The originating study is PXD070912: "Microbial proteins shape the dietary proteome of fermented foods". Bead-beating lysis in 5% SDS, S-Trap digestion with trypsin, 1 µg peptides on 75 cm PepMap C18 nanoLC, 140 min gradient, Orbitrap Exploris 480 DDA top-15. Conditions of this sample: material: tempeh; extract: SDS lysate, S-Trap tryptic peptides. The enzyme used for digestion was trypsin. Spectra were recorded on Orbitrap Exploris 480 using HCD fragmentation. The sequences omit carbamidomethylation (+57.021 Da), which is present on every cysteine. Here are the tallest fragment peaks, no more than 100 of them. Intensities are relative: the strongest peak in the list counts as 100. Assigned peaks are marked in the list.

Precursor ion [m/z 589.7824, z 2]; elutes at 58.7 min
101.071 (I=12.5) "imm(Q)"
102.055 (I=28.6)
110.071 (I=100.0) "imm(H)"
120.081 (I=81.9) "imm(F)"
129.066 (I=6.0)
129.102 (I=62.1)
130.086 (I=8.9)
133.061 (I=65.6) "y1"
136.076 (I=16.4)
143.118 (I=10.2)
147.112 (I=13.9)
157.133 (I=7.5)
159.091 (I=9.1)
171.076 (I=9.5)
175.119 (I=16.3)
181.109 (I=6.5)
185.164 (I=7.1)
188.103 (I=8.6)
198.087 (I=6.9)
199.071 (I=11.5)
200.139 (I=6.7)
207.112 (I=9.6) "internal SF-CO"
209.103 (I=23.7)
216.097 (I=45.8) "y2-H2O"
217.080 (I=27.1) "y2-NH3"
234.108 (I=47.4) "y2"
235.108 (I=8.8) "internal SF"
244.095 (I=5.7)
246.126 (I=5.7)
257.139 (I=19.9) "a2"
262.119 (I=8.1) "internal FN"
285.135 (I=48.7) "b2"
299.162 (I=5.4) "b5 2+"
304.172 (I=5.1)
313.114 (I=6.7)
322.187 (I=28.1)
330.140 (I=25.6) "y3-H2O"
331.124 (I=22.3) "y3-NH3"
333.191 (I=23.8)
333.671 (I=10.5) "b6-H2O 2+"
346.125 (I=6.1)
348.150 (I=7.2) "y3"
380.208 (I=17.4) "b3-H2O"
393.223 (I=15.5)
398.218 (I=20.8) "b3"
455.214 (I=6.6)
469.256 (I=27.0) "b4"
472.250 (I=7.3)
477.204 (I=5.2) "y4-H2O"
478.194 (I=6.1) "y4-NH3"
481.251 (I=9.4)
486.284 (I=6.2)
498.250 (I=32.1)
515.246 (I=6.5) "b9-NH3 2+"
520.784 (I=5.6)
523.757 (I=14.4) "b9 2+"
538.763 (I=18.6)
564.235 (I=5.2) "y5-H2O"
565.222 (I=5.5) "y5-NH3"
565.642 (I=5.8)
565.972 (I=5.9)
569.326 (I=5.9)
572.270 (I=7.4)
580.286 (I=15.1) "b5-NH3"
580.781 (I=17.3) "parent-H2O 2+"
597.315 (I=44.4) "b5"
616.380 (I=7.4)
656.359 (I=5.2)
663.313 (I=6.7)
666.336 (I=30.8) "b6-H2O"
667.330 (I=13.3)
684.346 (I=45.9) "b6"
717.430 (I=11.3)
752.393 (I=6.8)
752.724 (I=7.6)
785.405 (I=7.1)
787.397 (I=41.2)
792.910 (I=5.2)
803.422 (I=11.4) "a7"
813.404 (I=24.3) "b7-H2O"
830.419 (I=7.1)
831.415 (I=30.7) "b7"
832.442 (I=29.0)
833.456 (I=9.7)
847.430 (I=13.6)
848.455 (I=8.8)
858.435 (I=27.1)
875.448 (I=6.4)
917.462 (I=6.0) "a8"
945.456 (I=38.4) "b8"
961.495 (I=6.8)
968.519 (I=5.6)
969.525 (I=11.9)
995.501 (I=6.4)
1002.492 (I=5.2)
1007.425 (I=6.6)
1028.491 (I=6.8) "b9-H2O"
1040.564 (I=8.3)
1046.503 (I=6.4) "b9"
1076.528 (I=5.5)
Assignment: HFLAQSFNTN
Probability correct: 0.99
PTMs: none; Calculated mass: 1177.5516 Da; Error: -1.2 ppm; Share of listed intensity explained: 56%; Bonds covered: 8 of 9; Neutral mass: 1177.550 Da; Order not shown by the fragments: H1-F2